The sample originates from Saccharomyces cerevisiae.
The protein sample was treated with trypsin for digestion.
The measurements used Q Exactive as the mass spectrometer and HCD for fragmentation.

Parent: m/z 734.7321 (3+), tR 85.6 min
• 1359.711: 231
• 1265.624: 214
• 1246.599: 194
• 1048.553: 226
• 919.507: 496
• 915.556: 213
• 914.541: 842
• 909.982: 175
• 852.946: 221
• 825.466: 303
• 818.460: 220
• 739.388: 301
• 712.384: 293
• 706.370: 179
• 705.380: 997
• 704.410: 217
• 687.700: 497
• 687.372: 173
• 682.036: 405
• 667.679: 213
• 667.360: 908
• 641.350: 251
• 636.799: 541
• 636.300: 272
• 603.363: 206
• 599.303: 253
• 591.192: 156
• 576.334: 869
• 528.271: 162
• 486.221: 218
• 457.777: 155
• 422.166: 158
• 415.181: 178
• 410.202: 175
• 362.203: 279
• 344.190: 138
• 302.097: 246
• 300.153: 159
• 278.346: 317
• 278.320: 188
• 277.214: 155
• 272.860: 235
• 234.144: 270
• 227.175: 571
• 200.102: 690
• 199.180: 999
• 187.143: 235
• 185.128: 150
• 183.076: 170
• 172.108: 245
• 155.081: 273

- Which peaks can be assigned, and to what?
  234.144 is y2 +SK; 362.203 is y3 +Q; 576.334 is y5 +TL; 705.380 is y6 +E; 818.460 is y7 +L; 919.507 is y8 +T; 1048.553 is y9 +E; 227.175 is b2 +LL; 641.350 is b6; 825.466 is b8 +LA; 344.190 is y3-H2O; 687.372 is y6-H2O; 199.180 is a2; 300.153 is int. DAL; 302.097 is int. DDA; 415.181 is int. IDDA

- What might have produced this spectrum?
  LLIDDALALDTETLETLQSK
Confidence in the match: 99%
Not ruled out: n/a

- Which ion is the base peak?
  m/z 199.180 corresponds to a2, i.e. the first 2 residues (LL), charge 1+, minus CO.

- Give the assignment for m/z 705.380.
  Ion: y6. m/z: 705.380. Corresponds to the last 6 residues (ETLQSK), charge 1+.

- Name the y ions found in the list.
  y2, y3, y5, y6, y7, y8 and y9.